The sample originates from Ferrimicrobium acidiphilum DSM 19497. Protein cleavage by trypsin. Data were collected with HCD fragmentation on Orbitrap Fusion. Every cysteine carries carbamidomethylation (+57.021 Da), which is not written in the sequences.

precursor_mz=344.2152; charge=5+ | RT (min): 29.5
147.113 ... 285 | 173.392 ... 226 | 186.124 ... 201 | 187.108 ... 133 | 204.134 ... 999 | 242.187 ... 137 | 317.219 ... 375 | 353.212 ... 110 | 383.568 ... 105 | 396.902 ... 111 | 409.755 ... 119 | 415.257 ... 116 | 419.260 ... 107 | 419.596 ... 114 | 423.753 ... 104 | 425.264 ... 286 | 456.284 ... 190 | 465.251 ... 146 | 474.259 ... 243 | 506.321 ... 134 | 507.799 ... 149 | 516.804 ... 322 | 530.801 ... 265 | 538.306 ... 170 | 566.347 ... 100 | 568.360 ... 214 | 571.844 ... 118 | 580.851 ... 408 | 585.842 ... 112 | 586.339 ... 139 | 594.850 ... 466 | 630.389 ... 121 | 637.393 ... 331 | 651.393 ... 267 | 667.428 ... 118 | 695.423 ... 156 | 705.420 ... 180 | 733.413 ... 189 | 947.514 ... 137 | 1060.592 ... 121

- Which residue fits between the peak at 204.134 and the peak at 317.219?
  For a gap of 113.085, the match is leucine or isoleucine (L/I), with residue mass 113.084.

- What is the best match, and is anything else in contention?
  LKVDIHTARPGIVIGK - 0.99

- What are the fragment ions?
  147.113 (y1) | 186.124 (y2-H2O) | 187.108 (y2-NH3) | 204.134 (y2) | 242.187 (b2) | 317.219 (y3) | 383.568 (y11^3) | 396.902 (b11^3) | 456.284 (b4) | 506.321 (y10^2) | 585.842 (b11-H2O^2) | 586.339 (b11-NH3^2) | 594.850 (b11^2) | 651.393 (b12^2)